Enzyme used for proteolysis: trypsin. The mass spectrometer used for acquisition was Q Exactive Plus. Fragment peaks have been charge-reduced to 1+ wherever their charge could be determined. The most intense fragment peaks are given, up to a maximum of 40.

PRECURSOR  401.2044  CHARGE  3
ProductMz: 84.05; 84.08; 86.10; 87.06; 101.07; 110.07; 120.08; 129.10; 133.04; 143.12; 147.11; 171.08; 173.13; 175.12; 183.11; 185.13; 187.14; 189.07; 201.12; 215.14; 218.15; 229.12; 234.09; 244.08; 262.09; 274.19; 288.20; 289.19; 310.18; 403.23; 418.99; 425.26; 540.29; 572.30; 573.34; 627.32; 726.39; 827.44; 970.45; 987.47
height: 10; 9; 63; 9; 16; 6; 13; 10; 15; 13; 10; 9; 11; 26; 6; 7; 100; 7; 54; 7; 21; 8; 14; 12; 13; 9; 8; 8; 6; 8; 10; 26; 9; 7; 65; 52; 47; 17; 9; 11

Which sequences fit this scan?
TIC(cam)TVSDHIR
Chance of being right: 0.99
Next best: -

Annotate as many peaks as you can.
a2 at 187.14, L/I immonium at 86.10, TV internal at 201.12, y5 at 627.32, y6 at 726.39, y1 at 175.12, y3 at 425.26, y7 at 827.44, C(cam) immonium at 133.04, C(cam)T-CO internal at 234.09, C(cam)T internal at 262.09, C(cam)T-H2O internal at 244.08, y8 at 987.47, TV-CO internal at 173.13, y8-NH3 at 970.45, y4 at 540.29, y2 at 288.20, b2 at 215.14, TV-H2O internal at 183.11, H immonium at 110.07

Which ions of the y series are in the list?
y1, y2, y3, y4, y5, y6, y7 and y8.

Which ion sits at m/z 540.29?
m/z 540.29 is due to y4, that is, the last 4 residues (DHIR), charge 1+.

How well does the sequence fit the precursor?
From the calculated m/z, 401.2046, an error of -0.6 ppm follows.